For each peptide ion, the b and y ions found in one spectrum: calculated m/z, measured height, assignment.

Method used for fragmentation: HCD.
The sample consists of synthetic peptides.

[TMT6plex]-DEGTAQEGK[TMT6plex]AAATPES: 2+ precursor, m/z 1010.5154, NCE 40
Mz 235.092 Int 50 = y2 / Mz 332.145 Int 539 = y3 / Mz 345.197 Int 719 = b1 /
Mz 433.193 Int 80 = y4 / Mz 474.240 Int 460 = b2 / Mz 531.261 Int 210 = b3 /
Mz 632.309 Int 360 = b4 / Mz 687.867 Int 869 = b9 2+ / Mz 703.346 Int 310 = b5 /
Mz 723.385 Int 849 = b10 2+ / Mz 758.904 Int 999 = b11 2+ / Mz 794.423 Int 729 = b12 2+ /
Mz 831.405 Int 420 = b6 / Mz 844.946 Int 280 = b13 2+ / Mz 893.473 Int 20 = b14 2+ /
Mz 957.994 Int 70 = b15 2+ / Mz 960.447 Int 270 = b7 / Mz 1003.562 Int 20 = y8 /
Mz 1017.469 Int 120 = b8 / Mz 1060.584 Int 40 = y9 / Mz 1189.626 Int 80 = y10 /
Mz 1374.727 Int 40 = b9 / Mz 1445.764 Int 30 = b10 / Mz 1516.801 Int 40 = b11

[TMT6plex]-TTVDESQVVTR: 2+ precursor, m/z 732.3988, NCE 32
Mz 175.119 Int 529 = y1 / Mz 276.167 Int 120 = y2 / Mz 331.218 Int 420 = b1 /
Mz 375.235 Int 100 = y3 / Mz 432.266 Int 260 = b2 / Mz 474.303 Int 80 = y4 /
Mz 531.334 Int 280 = b3 / Mz 602.362 Int 70 = y5 / Mz 646.361 Int 999 = b4 /
Mz 689.394 Int 450 = y6 / Mz 775.404 Int 440 = b5 / Mz 818.437 Int 979 = y7 /
Mz 862.436 Int 180 = b6 / Mz 933.464 Int 300 = y8 / Mz 990.494 Int 529 = b7 /
Mz 1032.532 Int 210 = y9 / Mz 1089.562 Int 350 = b8 / Mz 1133.580 Int 480 = y10 /
Mz 1188.631 Int 170 = b9 / Mz 1289.679 Int 180 = b10

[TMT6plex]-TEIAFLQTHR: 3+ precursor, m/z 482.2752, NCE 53
Mz 156.593 Int 20 = y2 2+ / Mz 175.119 Int 350 = y1 / Mz 312.178 Int 80 = y2 /
Mz 331.218 Int 310 = b1 / Mz 413.226 Int 70 = y3 / Mz 460.260 Int 999 = b2 /
Mz 541.284 Int 50 = y4 / Mz 573.345 Int 260 = b3 / Mz 644.382 Int 100 = b4 /
Mz 654.368 Int 20 = y5

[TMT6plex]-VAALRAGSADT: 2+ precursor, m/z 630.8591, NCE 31
Mz 120.066 Int 10 = y1 / Mz 235.092 Int 30 = y2 / Mz 329.239 Int 140 = b1 /
Mz 370.753 Int 70 = b5 2+ / Mz 400.276 Int 50 = b2 / Mz 406.271 Int 20 = b6 2+ /
Mz 434.782 Int 10 = b7 2+ / Mz 471.313 Int 40 = b3 / Mz 478.298 Int 20 = b8 2+ /
Mz 513.817 Int 40 = b9 2+ / Mz 571.330 Int 999 = b10 2+ / Mz 584.397 Int 30 = b4 /
Mz 861.442 Int 20 = y9 / Mz 932.480 Int 80 = y10

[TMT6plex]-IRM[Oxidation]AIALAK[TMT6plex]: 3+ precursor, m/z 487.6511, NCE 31
Mz 224.160 Int 10 = y2 2+ / Mz 250.181 Int 140 = b2 2+ / Mz 280.702 Int 60 = y3 2+ /
Mz 323.699 Int 100 = b3 2+ / Mz 343.254 Int 30 = b1 / Mz 359.218 Int 100 = b4 2+ /
Mz 376.276 Int 500 = y1 / Mz 415.760 Int 180 = b5 2+ / Mz 447.313 Int 999 = y2 /
Mz 451.278 Int 220 = b6 2+ / Mz 499.355 Int 40 = b2 / Mz 507.820 Int 140 = b7 2+ /
Mz 543.339 Int 50 = b8 2+ / Mz 560.397 Int 539 = y3 / Mz 631.434 Int 619 = y4 /
Mz 744.518 Int 100 = y5 / Mz 815.555 Int 140 = y6 / Mz 830.512 Int 20 = b5 /
Mz 901.549 Int 30 = b6 / Mz 1085.670 Int 30 = b8

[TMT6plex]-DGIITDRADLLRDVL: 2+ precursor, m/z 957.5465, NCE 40
Mz 132.102 Int 100 = y1 / Mz 231.170 Int 220 = y2 / Mz 345.197 Int 589 = b1 /
Mz 402.219 Int 480 = b2 / Mz 502.298 Int 150 = y4 / Mz 515.303 Int 829 = b3 /
Mz 535.819 Int 220 = y9 2+ / Mz 593.817 Int 460 = b9 2+ / Mz 615.382 Int 270 = y5 /
Mz 628.387 Int 529 = b4 / Mz 728.466 Int 999 = y6 / Mz 729.434 Int 390 = b5 /
Mz 785.452 Int 799 = y14 2+ / Mz 844.461 Int 939 = b6 / Mz 1070.632 Int 140 = y9 /
Mz 1186.627 Int 260 = b9

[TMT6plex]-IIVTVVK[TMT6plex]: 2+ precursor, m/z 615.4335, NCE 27
Mz 343.254 Int 999 = b1 / Mz 376.276 Int 440 = y1 / Mz 456.338 Int 649 = b2 /
Mz 475.344 Int 410 = y2 / Mz 555.407 Int 549 = b3 / Mz 574.413 Int 240 = y3 /
Mz 656.454 Int 260 = b4 / Mz 675.460 Int 609 = y4 / Mz 755.523 Int 200 = b5 /
Mz 774.529 Int 490 = y5 / Mz 854.591 Int 130 = b6 / Mz 887.613 Int 579 = y6

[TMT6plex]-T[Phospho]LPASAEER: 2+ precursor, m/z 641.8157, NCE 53
Mz 175.119 Int 999 = y1 / Mz 304.162 Int 529 = y2 / Mz 411.184 Int 110 = b1 /
Mz 433.204 Int 30 = y3 / Mz 504.241 Int 40 = y4 / Mz 524.268 Int 40 = b2 /
Mz 591.273 Int 70 = y5 / Mz 662.310 Int 60 = y6 / Mz 759.363 Int 90 = y7 /
Mz 872.447 Int 20 = y8

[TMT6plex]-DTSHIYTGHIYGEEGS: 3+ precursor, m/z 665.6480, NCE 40
Mz 106.050 Int 400 = y1 / Mz 163.071 Int 230 = y2 / Mz 292.114 Int 30 = y3 /
Mz 335.672 Int 949 = b4 2+ / Mz 345.197 Int 170 = b1 / Mz 392.214 Int 490 = b5 2+ /
Mz 446.245 Int 210 = b2 / Mz 473.745 Int 220 = b6 2+ / Mz 524.269 Int 140 = b7 2+ /
Mz 533.277 Int 999 = b3 / Mz 552.780 Int 410 = b8 2+ / Mz 621.309 Int 519 = b9 2+ /
Mz 641.241 Int 20 = y6 / Mz 670.336 Int 969 = b4 / Mz 677.851 Int 70 = b10 2+ /
Mz 759.383 Int 10 = b11 2+ / Mz 783.420 Int 380 = b5 / Mz 787.894 Int 20 = b12 2+ /
Mz 852.415 Int 10 = b13 2+ / Mz 946.483 Int 170 = b6 / Mz 1047.531 Int 60 = b7 /
Mz 1104.552 Int 230 = b8